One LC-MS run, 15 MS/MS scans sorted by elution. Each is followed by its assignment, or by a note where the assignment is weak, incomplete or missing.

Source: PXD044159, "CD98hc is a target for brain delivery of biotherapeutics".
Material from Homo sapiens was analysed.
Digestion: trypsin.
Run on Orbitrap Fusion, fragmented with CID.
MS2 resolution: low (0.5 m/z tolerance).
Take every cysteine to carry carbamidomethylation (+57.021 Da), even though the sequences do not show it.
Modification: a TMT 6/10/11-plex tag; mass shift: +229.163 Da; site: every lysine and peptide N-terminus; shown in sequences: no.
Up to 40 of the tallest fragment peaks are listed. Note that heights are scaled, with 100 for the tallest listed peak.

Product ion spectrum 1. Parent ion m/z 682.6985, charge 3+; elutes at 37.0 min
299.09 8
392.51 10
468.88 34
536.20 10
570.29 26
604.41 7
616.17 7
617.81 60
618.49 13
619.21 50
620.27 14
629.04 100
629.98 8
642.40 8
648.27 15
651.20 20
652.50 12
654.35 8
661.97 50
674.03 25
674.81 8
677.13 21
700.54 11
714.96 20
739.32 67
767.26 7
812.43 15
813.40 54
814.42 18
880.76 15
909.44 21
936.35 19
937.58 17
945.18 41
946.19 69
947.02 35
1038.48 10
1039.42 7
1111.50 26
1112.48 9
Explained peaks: 536.20 is y2, 812.43 is y4, 1038.48 is y6, 739.32 is y10²⁺, 880.76 is y13²⁺, 570.29 is b4, 392.51 is b6²⁺, 617.81 is b10²⁺, 1039.42 is y6+i
Proposed sequence: GPGEGRPQPELYCK
Confidence: 95%
Alternatives: none
Mass error: -1.6 ppm
From protein: Laminin subunit alpha-3 (LAMA3, Q16787)

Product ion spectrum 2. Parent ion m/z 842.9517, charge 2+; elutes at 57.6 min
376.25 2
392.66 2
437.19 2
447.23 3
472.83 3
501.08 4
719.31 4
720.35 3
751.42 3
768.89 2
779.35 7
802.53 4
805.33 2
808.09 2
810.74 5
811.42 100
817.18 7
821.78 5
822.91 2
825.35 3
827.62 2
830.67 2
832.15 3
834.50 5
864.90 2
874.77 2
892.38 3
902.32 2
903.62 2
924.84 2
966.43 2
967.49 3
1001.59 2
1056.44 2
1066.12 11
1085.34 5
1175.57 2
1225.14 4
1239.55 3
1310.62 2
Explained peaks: 376.25 is y1, 719.31 is y4, 966.43 is b7
Proposed sequence: AAM[Oxidation]QFGDTEIK
Confidence: 90%
Alternatives: none
Mass error: -1.1 ppm
From protein: Heat shock 70 kDa protein 12B (HSPA12B, Q96MM6)

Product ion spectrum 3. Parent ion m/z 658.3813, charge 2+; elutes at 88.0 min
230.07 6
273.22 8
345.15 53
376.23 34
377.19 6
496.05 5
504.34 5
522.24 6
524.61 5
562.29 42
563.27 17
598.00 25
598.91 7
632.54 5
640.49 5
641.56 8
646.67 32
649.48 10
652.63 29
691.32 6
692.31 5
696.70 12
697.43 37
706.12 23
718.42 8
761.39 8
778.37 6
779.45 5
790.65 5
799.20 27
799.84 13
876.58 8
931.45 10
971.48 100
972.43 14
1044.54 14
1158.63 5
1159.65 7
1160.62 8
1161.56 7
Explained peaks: 761.39 is y7, 971.48 is y9, 345.15 is b1, 718.42 is b4, 931.45 is b7, 1044.54 is b8, 649.48 is precursor-H2O²⁺, 972.43 is y9+i
Proposed sequence: DPIYVGGLPR
Confidence: 99%
Alternatives: none
Mass error: -1.4 ppm
From protein: Laminin subunit alpha-1 (LAMA1, P25391)

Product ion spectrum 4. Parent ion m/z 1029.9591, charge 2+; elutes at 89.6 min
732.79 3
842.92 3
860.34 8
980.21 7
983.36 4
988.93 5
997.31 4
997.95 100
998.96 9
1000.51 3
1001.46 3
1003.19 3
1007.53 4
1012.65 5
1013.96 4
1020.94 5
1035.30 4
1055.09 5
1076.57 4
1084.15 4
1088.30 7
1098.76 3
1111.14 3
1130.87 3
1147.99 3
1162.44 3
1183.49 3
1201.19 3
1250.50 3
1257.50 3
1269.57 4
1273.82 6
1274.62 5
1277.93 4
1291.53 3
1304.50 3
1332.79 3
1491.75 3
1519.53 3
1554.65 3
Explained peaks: 1076.57 is y7, 1554.65 is y11, 983.36 is b6
Proposed sequence: CDEGYESGFMMM[Oxidation]K
Confidence: 35%
Alternatives: CDEGYESGFMM[Oxidation]MK (prob. 30%); CDEGYESGFM[Oxidation]MMK (prob. 25%)
Same sequence; the site is what is uncertain.
From protein: Fibrillin-1 (FBN1, P35555)

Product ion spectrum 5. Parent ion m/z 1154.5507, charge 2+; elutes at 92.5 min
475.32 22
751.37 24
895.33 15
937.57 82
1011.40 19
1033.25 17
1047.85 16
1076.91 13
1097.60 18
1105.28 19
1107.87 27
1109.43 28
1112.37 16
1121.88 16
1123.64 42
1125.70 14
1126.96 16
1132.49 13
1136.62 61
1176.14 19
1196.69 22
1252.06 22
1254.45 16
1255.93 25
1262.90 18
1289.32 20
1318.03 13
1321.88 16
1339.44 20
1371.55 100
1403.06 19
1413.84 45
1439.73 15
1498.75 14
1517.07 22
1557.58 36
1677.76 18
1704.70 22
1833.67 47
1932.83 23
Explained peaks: 475.32 is y2, 751.37 is y4, 937.57 is y6, 1196.69 is y9, 1413.84 is y11, 1677.76 is y13, 1011.40 is y16²⁺, 895.33 is b6, 1112.37 is b8, 1371.55 is b11, 1557.58 is b13, 1704.70 is b14, 1833.67 is b15, 1932.83 is b16
Proposed sequence: GPCSTYGCGSDSVFEVK
Confidence: 99%
Alternatives: none
Mass error: -2.1 ppm
From protein: Phospholipid scramblase 4 (PLSCR4, Q9NRQ2)

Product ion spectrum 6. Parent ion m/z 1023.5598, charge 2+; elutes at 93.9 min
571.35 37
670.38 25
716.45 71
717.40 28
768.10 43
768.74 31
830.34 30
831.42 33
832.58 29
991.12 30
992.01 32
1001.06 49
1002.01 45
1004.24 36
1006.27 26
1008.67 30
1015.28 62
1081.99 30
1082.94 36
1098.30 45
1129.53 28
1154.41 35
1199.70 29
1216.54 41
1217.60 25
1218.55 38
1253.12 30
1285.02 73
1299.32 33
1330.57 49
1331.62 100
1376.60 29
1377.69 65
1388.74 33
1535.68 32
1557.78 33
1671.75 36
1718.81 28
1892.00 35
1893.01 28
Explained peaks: 716.45 is y4, 831.42 is y5, 1216.54 is y9, 1376.60 is y10, 571.35 is b3, 670.38 is b4, 830.34 is b5, 1330.57 is b10, 1199.70 is y9-NH3, 717.40 is y4+i, 1217.60 is y9+i
Proposed sequence: VQNVCAQGEDILNK
Confidence: 90%
Alternatives: none
Mass error: +3.4 ppm
From protein: Spectrin alpha chain, erythrocytic 1 (SPTA1, P02549)

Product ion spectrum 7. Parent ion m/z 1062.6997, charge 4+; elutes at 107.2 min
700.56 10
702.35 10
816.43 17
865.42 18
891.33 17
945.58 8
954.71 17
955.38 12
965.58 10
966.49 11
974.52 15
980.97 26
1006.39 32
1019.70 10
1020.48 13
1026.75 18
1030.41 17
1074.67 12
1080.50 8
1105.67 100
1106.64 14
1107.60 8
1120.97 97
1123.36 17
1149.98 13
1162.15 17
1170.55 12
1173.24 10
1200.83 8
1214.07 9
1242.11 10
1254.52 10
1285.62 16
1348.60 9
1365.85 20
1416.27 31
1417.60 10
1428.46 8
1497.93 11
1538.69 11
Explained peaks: 891.33 is y7, 1162.15 is y21²⁺, 1242.11 is y22²⁺, 1285.62 is y23²⁺, 1365.85 is y24²⁺, 1416.27 is y25²⁺, 1497.93 is y26²⁺, 702.35 is b4, 865.42 is b5, 966.49 is b6, 1080.50 is b8, 1254.52 is b10, 1417.60 is b11, 1170.55 is b19²⁺, 1214.07 is b20²⁺, 1428.46 is b25²⁺, 1006.39 is b7-NH3, 1105.67 is y20²⁺ or y9
Proposed sequence: AQCIYTGGSSYTCSCLPGFSGDGQACQDVDECQPSR
Confidence: 90%
Alternatives: none
Mass error: +2.3 ppm
From protein: Nidogen-1 (NID1, P14543)

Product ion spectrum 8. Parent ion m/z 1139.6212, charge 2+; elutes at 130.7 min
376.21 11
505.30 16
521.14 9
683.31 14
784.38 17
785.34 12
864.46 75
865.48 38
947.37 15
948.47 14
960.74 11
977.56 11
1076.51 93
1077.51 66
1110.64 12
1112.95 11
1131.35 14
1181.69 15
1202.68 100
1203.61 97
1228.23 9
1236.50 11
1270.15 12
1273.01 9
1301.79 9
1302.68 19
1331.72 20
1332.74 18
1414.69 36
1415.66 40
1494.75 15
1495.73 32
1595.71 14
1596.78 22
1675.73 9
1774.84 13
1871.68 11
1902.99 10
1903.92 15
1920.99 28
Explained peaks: 376.21 is y1, 505.30 is y2, 864.46 is y5, 977.56 is y6, 1202.68 is y8, 1331.72 is y9, 1494.75 is y10, 1595.71 is y11, 960.74 is y14²⁺, 683.31 is b4, 784.38 is b5, 947.37 is b6, 1076.51 is b7, 1414.69 is b10, 1902.99 is b14 or y14-NH3, 1131.35 is precursor-NH3²⁺, 865.48 is y5+i, 1077.51 is b7+i, 1332.74 is y9+i
Proposed sequence: EPNLTYEPQLPYVEK
Confidence: 99%
Alternatives: none
Mass error: -0.9 ppm
From protein: Tight junction protein 1 (TJP1, Q07157)

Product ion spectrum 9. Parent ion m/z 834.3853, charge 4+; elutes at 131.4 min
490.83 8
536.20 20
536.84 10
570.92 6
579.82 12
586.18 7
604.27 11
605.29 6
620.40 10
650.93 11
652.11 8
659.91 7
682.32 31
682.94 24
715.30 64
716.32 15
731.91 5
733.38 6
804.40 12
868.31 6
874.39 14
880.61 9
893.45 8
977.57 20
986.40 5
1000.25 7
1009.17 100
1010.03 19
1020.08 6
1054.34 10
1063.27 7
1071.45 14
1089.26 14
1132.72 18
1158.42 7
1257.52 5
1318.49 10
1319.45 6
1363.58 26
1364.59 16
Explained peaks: 604.27 is y5, 733.38 is y6, 804.40 is y7, 1363.58 is y12, 682.32 is y12²⁺, 731.91 is y13²⁺, 880.61 is y16²⁺, 1009.17 is y18²⁺, 1089.26 is y19²⁺, 1132.72 is y20²⁺, 715.30 is b5, 1071.45 is b8, 536.20 is b8²⁺, 1158.42 is b9, 579.82 is b9²⁺, 1318.49 is b10, 893.45 is b14²⁺, 986.40 is b16²⁺, 586.18 is y5-H2O, 977.57 is b16-H2O²⁺, 1319.45 is b10+i, 1364.59 is y12+i
Proposed sequence: DDPSAPCVSCPCPLSVPSNNFAEGCVLR
Confidence: 90%
Alternatives: none
Mass error: +0.9 ppm
From protein: Laminin subunit alpha-5 (LAMA5, O15230)

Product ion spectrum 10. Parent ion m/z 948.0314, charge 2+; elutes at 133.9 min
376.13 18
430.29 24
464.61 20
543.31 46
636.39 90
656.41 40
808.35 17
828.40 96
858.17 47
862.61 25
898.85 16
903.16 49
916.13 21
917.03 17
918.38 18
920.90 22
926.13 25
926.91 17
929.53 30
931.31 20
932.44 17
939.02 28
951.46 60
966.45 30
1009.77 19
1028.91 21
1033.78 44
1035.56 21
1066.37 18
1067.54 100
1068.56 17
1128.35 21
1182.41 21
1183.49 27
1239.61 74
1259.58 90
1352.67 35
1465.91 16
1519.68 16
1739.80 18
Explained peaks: 376.13 is y1, 636.39 is y3, 808.35 is y5, 966.45 is y7, 1067.54 is y8, 1239.61 is y10, 1352.67 is y11, 1465.91 is y12, 430.29 is b2, 543.31 is b3, 656.41 is b4, 828.40 is b6, 929.53 is b7, 1259.58 is b11, 1519.68 is b13, 939.02 is precursor-H2O²⁺, 1068.56 is y8+i
Proposed sequence: EALLGDTGTGDFLK
Confidence: 99%
Alternatives: none
Mass error: +1.5 ppm
From protein: Acetyl-coenzyme A transporter 1 (SLC33A1, O00400)

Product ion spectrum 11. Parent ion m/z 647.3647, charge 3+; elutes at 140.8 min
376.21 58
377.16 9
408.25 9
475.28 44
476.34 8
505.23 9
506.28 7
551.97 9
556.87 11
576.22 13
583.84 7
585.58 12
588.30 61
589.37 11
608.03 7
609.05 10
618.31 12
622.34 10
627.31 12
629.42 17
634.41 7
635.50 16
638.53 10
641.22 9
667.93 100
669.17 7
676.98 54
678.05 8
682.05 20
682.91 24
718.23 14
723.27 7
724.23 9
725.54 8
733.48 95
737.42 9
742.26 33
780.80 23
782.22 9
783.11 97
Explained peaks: 376.21 is y1, 475.28 is y2, 588.30 is y3, 583.84 is b8²⁺, 676.98 is b10²⁺, 733.48 is b11²⁺, 783.11 is b12²⁺, 667.93 is b10-H2O²⁺, 627.31 is b9²⁺ or y10-H2O²⁺, 377.16 is y1+i, 476.34 is y2+i, 589.37 is y3+i
Proposed sequence: YEFPEGVDSVIVK
Confidence: 90%
Alternatives: none
Mass error: +0.7 ppm
From protein: SID1 transmembrane family member 2 (SIDT2, Q8NBJ9)

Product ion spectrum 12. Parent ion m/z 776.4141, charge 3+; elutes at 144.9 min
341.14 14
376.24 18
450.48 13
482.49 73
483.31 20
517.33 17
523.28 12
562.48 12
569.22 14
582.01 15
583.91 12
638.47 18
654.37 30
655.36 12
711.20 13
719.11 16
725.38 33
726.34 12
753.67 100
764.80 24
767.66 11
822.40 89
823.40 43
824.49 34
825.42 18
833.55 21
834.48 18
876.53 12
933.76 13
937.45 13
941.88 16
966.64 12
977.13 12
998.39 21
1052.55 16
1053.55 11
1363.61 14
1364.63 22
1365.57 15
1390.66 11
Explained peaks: 517.33 is y5, 654.37 is y6, 725.38 is y7, 824.49 is y8, 937.45 is y9, 1052.55 is y10, 753.67 is y14²⁺, 822.40 is b5, 582.01 is b8²⁺, 638.47 is b9²⁺, 1390.66 is b10, 941.88 is b15²⁺, 998.39 is b16²⁺, 655.36 is y6+i, 726.34 is y7+i, 823.40 is b5+i, 825.42 is y8+i, 1053.55 is y10+i
Proposed sequence: VYSQDPQDLDIVAHALTGR
Confidence: 99%
Alternatives: none
Mass error: +3.6 ppm
From protein: Rho GTPase-activating protein 31 (ARHGAP31, Q2M1Z3)

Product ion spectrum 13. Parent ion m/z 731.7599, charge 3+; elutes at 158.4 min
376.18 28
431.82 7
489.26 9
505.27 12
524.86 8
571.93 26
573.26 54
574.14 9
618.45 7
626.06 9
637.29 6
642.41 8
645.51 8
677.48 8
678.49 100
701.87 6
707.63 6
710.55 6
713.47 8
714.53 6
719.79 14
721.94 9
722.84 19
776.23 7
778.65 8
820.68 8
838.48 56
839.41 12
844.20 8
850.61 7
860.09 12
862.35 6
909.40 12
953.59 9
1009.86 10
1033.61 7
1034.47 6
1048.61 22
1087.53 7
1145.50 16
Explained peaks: 376.18 is y1, 489.26 is y2, 618.45 is y3, 862.35 is y5, 431.82 is y5²⁺, 1145.50 is y8, 678.49 is y10²⁺, 776.23 is y12²⁺, 642.41 is b4, 838.48 is b6, 1048.61 is b8, 909.40 is b15²⁺, 573.26 is y8²⁺ or b9²⁺, 839.41 is b6+i
Proposed sequence: VLAEPVPLPADPM[Oxidation]ELK
Confidence: 99%
Alternatives: none
Mass error: +2.1 ppm
From protein: Surfeit locus protein 1 (SURF1, Q15526)

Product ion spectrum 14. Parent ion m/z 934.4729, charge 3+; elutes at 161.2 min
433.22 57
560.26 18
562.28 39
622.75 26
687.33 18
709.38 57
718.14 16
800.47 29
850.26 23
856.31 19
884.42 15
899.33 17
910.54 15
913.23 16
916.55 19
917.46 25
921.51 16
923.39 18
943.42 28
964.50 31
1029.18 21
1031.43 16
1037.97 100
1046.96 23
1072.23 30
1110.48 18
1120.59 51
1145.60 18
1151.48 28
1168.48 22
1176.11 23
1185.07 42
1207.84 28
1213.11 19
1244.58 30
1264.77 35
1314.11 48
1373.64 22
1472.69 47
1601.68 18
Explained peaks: 433.22 is y2, 562.28 is y3, 709.38 is y4, 943.42 is y6, 560.26 is b3, 917.46 is b6, 1031.43 is b7, 1145.60 is b8, 1244.58 is b9, 622.75 is b9²⁺, 1373.64 is b10, 687.33 is b10²⁺, 1472.69 is b11, 1601.68 is b12, 1046.96 is b16²⁺, 1120.59 is b17²⁺, 1185.07 is b18²⁺, 1213.11 is y19-H2O²⁺, 899.33 is b6-H2O, 964.50 is b15-H2O²⁺, 1037.97 is b16-H2O²⁺, 1176.11 is b18-H2O²⁺, 856.31 is y5 or b13-H2O²⁺
Proposed sequence: ENSPFLNNVEVEQESFFEGK
Confidence: 99%
Alternatives: none
Mass error: +0.3 ppm
From protein: Solute carrier family 12 member 7 (SLC12A7, Q9Y666)

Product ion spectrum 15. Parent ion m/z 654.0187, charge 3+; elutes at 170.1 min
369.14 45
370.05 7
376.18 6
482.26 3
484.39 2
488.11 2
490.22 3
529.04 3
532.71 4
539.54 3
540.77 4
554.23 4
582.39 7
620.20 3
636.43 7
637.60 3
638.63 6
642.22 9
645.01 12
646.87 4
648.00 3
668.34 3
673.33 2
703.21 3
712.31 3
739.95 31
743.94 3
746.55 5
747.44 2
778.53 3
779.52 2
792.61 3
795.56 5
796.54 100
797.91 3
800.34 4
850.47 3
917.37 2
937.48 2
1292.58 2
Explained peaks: 369.14 is y3, 482.26 is y4, 668.34 is y5, 917.37 is b7, 532.71 is b8²⁺, 582.39 is b9²⁺, 1292.58 is b10, 646.87 is b10²⁺, 739.95 is b11²⁺, 796.54 is b12²⁺, 370.05 is y3+i
Proposed sequence: DVSDTVAFVEWIPPR
Confidence: 90%
Alternatives: none
Mass error: +1.9 ppm
From protein: Tenascin-R (TNR, Q92752)